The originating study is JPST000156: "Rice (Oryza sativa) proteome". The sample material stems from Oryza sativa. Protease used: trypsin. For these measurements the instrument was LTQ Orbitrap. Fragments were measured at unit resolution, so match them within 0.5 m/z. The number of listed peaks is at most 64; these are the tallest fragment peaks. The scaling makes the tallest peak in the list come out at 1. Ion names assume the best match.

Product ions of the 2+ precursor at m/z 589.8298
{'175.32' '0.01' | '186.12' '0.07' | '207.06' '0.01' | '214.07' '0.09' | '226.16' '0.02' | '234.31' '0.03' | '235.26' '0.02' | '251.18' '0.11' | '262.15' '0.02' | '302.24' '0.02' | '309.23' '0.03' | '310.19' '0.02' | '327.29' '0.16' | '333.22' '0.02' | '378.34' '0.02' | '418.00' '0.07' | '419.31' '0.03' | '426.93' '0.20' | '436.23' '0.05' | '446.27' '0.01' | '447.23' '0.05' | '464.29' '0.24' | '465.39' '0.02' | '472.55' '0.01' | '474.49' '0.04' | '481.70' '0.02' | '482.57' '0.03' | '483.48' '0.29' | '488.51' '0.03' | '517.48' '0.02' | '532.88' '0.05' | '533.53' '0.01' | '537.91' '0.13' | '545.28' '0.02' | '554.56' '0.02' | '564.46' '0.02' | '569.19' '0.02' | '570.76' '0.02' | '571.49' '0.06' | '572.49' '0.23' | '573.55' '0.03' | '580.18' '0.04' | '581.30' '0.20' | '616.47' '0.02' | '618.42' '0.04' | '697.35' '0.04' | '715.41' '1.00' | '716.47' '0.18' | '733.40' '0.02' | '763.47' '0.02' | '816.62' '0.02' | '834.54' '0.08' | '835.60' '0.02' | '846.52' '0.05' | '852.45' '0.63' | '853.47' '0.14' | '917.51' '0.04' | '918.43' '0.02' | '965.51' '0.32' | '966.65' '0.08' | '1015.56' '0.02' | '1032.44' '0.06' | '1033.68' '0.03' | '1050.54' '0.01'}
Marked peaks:
y7	715.41
y8	852.45
y9	965.51
y9^2	483.48
b4	464.29
y8^2	426.93
y7 M+1	716.47
b3	327.29
y8 M+1	853.47
b2	214.07
y9 M+1	966.65
a2	186.12
b10	1032.44
y10^2	532.88
b4-17	447.23
a4	436.23
b8	846.52
b9	917.51
y7-18	697.35
y6	618.42
b3-18	309.23
b4 M+1	465.39
b9 M+1	918.43
y2	262.15
b7	733.40
Putative peptide: NVIHPTALADK (confident)
PTMs: none | Precursor mass error: -0.4 ppm | Intensity explained: 72% | Bond coverage: 9 of 10 | Observed mass: 1177.645 Da | Order not shown by the fragments: T6-A7